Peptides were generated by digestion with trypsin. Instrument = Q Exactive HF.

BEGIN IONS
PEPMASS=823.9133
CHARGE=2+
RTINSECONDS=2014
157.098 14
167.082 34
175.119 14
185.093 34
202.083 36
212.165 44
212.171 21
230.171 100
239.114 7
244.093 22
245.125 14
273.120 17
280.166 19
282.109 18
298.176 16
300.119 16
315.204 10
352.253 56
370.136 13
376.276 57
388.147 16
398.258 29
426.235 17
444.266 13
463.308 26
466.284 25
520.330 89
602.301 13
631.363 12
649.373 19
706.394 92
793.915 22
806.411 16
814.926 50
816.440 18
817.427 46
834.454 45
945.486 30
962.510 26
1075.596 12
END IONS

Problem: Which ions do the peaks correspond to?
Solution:
- 376.28: y1+ +K(tmt)
- 463.31: y2+ +S
- 520.33: y3+ +G
- 649.37: y4+ +E
- 706.39: y5+ +G
- 834.45: y6+ +Q
- 962.51: y7+ +Q
- 1075.60: y8+ +L
- 202.08: b3+ +SGG
- 273.12: b4+ +A
- 388.15: b5+ +D
- 631.36: y4-H2O+
- 816.44: y6-H2O+
- 817.43: y6-NH3+
- 945.49: y7-NH3+
- 370.14: b5-H2O+
- 245.13: a4+
- 157.10: internal PS-CO
- 167.08: internal PS-H2O
- 185.09: internal PS
- 244.09: internal GAD
- 280.17: internal PSL-H2O
- 282.11: internal DPS-H2O
- 298.18: internal PSL
- 300.12: internal DPS
- 426.24: internal PSLQ
- 230.17: whole tag

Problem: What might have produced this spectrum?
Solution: {"SGGADPSLQQGEGSK(tmt)": 0.99}

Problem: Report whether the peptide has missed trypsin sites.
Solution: No, none.